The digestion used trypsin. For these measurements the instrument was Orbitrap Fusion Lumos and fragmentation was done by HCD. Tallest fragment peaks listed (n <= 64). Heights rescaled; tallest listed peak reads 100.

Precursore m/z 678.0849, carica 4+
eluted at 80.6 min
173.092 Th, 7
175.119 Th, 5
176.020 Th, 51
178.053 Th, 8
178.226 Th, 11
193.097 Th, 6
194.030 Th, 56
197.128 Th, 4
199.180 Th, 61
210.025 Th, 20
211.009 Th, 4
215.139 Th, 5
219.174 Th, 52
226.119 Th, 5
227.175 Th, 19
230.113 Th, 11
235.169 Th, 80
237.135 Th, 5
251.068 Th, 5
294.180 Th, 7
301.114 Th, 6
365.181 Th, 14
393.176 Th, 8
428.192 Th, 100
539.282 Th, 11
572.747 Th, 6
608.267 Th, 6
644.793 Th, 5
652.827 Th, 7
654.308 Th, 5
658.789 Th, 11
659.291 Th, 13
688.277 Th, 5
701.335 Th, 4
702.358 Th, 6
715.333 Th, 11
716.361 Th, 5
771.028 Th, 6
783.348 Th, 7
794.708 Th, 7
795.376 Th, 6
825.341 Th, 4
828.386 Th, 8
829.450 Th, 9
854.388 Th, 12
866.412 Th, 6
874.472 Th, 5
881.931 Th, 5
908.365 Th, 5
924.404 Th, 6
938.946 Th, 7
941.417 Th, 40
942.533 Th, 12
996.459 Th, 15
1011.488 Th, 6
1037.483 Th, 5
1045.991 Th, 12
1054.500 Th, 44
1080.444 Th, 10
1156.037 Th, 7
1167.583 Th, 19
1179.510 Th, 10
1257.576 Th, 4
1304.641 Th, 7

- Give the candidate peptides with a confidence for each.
  IITAGYVDDKDDVHLLSAEDSSAFK
Confidence: near certain

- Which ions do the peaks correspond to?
  199.180 [a2], 1054.500 [y10], 941.417 [y9], 1167.583 [y11], 227.175 [b2], 996.459 [y18++], 1045.991 [y19++], 854.388 [y8], 230.113 [internal TAG], 539.282 [y5], 393.176 [internal TAGY], 828.386 [y23+++], 938.946 [y17++], 294.180 [y2], 1156.037 [y21++], 794.708 [y22+++], 652.827 [y12++], 1304.641 [y12], 783.348 [y7], 771.028 [y21+++], 702.358 [y13++], 1037.483 [y10-NH3], 654.308 [y6]

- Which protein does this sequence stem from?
  Protein OS-9 (A0A8W8ND70, Magallana gigas), residues 651 to 675; it is shared, with other genes numbering 1.

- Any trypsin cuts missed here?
  Missed after K10; count 1.

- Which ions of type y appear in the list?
  y2, y5, y6, y7, y8, y9, y10, y11, y12, y13, y17, y18, y19, y21, y22 and y23.